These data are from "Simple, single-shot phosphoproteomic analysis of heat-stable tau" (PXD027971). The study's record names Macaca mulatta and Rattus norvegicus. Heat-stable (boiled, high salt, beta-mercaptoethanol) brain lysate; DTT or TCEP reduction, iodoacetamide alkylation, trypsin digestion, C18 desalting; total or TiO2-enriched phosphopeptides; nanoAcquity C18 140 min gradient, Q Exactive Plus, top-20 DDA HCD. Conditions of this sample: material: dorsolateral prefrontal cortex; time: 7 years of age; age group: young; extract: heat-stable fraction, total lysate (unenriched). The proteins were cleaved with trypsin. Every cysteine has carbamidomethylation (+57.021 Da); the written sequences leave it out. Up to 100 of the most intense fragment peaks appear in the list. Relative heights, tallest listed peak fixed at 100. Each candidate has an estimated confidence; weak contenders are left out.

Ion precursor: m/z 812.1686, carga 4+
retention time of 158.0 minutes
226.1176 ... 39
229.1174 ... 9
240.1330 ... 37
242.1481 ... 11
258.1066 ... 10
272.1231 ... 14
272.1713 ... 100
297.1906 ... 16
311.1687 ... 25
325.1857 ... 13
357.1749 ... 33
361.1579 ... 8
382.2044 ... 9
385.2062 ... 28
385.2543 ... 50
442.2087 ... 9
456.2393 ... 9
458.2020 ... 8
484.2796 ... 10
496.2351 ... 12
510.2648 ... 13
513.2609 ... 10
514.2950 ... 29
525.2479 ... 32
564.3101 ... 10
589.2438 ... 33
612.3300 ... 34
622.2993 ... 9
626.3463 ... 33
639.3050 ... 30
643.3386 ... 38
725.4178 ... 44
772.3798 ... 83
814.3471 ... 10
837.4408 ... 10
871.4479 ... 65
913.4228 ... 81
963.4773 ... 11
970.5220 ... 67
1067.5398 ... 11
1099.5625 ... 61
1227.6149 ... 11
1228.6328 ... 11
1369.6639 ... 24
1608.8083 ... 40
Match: IQDVGLVPMGGVM[+15.9949]PGAVPAAAAQEVVEEEIPR [leaning]; alternatively IQDVGLVPM[+15.9949]GGVMPGAVPAAAAQEVVEEEIPR [doubtful]
Measured neutral mass: 3244.645 Da
Peaks accounted for (top candidate): 272.1713 y2; 385.2543 y3; 514.2950 y4; 643.3386 y5; 772.3798 y6; 871.4479 y7; 970.5220 y8; 1099.5625 y9; 1227.6149 y10; 1608.8083 y15; 242.1481 b2; 357.1749 b3; 456.2393 b4; 513.2609 b5; 626.3463 b6; 725.4178 b7; 1067.5398 b11; 496.2351 b5-NH3; 226.1176 int(PGA); 229.1174 int(EV); 240.1330 int(PAA); 258.1066 int(QE); 272.1231 int(DVG); 311.1687 int(PAAA); 325.1857 int(PGAV); 382.2044 int(PAAAA); 385.2062 int(DVGL); 442.2087 int(PMGGV); 510.2648 int(PAAAAQ); 589.2438 int(PMGGVM[+15.9949])